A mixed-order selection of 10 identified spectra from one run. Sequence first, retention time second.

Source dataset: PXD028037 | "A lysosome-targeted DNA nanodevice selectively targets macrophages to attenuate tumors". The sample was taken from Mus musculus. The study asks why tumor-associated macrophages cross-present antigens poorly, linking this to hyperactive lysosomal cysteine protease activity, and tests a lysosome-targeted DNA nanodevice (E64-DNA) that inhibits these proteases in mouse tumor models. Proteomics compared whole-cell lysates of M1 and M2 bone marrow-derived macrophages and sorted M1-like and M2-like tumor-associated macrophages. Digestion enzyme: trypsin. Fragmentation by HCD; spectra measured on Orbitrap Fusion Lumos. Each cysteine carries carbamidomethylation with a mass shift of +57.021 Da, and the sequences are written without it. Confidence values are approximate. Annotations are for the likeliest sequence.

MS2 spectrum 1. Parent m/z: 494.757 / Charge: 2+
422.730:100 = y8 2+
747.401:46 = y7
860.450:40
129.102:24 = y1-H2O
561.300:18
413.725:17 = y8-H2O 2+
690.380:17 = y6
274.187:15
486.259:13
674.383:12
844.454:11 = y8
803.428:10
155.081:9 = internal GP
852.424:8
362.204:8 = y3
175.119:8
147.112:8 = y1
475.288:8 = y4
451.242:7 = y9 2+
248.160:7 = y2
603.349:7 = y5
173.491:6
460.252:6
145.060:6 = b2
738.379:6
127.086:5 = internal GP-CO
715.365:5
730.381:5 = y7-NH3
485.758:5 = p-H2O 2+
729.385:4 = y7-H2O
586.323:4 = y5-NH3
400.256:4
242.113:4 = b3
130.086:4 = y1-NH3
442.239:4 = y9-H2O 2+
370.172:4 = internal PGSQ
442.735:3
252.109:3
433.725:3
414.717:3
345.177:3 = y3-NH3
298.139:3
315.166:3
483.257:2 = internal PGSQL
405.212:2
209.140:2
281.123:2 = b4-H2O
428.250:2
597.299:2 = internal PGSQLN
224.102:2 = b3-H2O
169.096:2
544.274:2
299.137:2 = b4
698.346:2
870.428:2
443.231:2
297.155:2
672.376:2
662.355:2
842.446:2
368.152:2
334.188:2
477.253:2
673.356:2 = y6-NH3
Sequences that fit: {"SGPGSQLNTK": 0.99}
Probable co-eluting peptide: KGEITGEVR [z=2] - y1 175.12, y2 274.19, b3 315.17, b4 428.25, y4 460.25, y5 561.30, y6 674.38, b7 715.37, y7 803.43, y8 860.45
tR = 22.9 min

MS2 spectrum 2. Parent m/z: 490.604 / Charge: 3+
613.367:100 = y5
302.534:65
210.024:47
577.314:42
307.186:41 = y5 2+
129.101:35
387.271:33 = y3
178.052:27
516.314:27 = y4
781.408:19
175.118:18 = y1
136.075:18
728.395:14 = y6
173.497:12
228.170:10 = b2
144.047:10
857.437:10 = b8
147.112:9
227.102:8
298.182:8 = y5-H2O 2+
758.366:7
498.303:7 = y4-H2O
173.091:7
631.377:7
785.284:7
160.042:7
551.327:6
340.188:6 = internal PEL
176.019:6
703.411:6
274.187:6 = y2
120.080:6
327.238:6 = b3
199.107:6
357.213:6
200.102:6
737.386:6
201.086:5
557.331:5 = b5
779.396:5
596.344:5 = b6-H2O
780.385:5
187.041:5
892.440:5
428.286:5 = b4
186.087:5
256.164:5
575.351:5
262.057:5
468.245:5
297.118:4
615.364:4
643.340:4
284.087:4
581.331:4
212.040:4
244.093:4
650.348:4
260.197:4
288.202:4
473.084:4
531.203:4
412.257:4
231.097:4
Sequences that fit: {"VKVTEGQDPELVR": 0.99}
tR = 54.4 min

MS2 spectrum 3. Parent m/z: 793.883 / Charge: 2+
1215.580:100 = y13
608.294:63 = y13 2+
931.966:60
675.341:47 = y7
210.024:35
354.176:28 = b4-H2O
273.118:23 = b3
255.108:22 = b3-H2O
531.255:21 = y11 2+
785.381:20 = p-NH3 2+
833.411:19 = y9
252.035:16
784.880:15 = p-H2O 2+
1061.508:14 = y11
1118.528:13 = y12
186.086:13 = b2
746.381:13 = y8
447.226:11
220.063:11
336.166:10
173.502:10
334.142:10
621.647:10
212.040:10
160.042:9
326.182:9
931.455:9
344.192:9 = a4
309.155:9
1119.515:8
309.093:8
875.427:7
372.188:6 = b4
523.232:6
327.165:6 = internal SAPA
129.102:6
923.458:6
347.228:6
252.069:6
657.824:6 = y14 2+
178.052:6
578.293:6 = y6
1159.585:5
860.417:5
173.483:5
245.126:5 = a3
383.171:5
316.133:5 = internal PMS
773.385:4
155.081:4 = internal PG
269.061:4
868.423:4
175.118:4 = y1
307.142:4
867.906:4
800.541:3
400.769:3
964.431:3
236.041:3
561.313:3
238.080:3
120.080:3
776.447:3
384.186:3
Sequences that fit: {"QGSVPGPMSAPASGSTR": 0.99}
tR = 57.2 min

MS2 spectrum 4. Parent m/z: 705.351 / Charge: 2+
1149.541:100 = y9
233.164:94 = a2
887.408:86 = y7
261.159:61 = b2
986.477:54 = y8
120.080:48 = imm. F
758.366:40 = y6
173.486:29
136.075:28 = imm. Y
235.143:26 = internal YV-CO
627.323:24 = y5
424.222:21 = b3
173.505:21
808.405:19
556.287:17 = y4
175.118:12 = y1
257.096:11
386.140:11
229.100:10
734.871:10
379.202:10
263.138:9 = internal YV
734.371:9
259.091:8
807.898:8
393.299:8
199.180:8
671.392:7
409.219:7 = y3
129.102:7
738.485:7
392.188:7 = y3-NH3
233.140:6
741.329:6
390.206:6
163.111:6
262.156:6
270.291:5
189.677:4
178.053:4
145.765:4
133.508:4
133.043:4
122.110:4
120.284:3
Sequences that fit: {"FIYVEMAFFSR": 0.99}
tR = 169.4 min

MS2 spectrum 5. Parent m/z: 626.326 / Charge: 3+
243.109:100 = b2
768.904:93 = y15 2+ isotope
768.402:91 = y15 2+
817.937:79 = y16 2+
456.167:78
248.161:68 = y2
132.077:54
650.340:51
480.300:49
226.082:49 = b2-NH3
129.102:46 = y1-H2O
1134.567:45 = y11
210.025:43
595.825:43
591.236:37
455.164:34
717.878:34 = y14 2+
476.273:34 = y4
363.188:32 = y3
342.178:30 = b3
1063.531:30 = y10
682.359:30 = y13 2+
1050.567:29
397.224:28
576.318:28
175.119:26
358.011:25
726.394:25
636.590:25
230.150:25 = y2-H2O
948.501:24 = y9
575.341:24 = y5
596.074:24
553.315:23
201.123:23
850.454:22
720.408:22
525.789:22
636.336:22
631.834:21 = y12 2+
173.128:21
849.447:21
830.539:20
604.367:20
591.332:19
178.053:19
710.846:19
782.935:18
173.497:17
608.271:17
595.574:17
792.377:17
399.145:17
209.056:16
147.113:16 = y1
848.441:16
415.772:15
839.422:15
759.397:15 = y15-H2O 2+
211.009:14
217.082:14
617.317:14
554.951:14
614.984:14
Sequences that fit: {"NQVTATKADGSTQVIDTK": 0.99}
tR = 42.6 min

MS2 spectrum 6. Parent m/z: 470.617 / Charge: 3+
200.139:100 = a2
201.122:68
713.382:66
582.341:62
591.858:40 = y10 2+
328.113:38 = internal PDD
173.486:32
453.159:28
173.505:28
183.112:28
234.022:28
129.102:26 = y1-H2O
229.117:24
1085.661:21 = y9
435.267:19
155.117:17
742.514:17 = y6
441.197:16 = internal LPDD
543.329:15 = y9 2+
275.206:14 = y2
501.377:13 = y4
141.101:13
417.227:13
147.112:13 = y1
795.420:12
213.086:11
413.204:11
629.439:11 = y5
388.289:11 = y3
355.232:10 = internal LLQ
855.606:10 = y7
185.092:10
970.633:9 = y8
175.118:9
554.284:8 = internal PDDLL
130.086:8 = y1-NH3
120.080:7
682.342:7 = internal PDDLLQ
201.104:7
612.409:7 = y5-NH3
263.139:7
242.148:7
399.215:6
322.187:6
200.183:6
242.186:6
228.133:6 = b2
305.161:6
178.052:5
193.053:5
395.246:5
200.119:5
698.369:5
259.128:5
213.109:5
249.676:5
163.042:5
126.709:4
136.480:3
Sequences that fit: {"NLPDDLLQLLKK": 0.95}
tR = 163.8 min

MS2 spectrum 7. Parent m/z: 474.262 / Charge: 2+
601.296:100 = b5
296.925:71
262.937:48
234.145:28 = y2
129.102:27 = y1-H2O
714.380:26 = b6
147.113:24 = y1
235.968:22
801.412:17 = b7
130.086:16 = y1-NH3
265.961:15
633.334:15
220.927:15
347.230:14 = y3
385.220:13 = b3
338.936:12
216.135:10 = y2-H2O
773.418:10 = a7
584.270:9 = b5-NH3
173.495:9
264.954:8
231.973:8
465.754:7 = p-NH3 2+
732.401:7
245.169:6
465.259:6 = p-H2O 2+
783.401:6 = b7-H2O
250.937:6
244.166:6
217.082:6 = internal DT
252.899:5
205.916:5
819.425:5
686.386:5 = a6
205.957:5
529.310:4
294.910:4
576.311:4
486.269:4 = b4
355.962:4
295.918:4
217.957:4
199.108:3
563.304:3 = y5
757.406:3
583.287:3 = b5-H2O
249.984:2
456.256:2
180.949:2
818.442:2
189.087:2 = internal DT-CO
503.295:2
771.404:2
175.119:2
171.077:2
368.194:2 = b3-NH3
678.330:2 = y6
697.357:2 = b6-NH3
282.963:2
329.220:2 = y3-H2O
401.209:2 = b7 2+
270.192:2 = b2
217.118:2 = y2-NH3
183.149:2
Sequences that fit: {"RIDTDLSK": 0.99}
tR = 28.7 min

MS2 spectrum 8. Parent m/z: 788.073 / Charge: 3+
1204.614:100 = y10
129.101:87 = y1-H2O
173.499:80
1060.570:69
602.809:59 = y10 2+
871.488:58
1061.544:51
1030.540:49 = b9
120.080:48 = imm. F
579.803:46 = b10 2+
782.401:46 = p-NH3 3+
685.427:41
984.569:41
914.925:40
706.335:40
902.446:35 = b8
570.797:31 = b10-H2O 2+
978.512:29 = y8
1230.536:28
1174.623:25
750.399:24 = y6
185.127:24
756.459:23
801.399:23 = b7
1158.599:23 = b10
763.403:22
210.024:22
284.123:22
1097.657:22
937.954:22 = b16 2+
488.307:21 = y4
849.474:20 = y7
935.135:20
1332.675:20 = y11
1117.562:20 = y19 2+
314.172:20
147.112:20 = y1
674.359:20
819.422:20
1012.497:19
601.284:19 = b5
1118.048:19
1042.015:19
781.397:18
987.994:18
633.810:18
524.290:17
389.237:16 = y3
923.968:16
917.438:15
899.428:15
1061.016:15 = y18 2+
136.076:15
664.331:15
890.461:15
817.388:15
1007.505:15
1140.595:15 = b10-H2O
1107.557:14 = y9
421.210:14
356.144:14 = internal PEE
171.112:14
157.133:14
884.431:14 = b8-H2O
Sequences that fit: {"KLDEDSLTKQPEEVFDVLEK": 0.99}
tR = 131.5 min

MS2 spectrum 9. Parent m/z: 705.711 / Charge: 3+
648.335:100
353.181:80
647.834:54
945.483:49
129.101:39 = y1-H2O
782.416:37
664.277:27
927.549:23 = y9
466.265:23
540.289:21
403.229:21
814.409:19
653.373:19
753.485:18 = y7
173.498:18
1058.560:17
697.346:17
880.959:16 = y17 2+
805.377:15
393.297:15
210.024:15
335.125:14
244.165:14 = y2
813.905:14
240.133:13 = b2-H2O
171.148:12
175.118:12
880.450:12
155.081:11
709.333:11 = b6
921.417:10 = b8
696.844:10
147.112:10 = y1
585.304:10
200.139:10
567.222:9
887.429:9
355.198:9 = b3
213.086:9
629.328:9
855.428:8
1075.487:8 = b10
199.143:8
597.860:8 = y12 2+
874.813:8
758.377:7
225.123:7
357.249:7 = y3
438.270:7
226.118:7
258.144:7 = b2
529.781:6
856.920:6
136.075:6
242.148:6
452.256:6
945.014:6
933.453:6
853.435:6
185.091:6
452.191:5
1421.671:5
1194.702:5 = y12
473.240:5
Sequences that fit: {"KEPPPCPDPGISSPSIVLPK": 0.99}
tR = 106.3 min

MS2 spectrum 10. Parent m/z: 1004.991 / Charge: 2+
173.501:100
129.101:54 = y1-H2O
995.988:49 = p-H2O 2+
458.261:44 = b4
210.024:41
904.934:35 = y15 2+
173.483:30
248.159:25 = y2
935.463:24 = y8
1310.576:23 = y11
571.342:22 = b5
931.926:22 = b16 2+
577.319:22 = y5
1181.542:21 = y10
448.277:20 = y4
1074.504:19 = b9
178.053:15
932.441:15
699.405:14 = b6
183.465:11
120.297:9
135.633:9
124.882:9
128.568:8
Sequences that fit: {"SLKELQEMDKDDESLTK": 0.99}
tR = 73.2 min